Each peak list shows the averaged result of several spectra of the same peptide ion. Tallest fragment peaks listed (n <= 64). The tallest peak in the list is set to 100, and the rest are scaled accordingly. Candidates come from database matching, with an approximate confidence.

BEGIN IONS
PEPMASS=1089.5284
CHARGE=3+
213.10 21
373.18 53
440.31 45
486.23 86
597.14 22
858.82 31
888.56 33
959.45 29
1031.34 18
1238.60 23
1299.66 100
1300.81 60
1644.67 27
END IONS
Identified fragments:
888.56	y8
959.45	y9
1299.66	y13
373.18	b3
486.23	b4
440.31	y4-H2O
1300.81	y13 iso1
Suggested sequence: EQDIIPPESWIGTGTPDMPGGEAAMVELLGR [tentative, 60%]

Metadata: The sample derives from Escherichia coli. Dissociation method: HCD. Fragment tolerance: 0.5 m/z.